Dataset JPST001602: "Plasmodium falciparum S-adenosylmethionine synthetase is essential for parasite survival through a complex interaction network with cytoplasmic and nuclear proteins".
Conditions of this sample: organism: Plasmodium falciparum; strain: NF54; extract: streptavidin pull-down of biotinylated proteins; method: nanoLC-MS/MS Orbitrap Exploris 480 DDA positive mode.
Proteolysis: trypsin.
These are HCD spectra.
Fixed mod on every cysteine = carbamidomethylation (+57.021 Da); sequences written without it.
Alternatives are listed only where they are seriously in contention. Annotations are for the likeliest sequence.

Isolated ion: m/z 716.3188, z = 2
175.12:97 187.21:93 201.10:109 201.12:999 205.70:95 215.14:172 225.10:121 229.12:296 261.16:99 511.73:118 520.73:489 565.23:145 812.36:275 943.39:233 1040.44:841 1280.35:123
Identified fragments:
y6: 812.36
y7 +M: 943.39
y8 +P: 1040.44
y8++: 520.73
b2 +DI: 229.12
y8-H2O++: 511.73
a2: 201.12
SH internal: 225.10
Proposed peptide: DIYPMDYYSHK - 90%
Elemental formula: C66H90N14O20S; Bonds covered: 4 of 10; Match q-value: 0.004; Order not shown by the fragments: D1-I2, D6-K11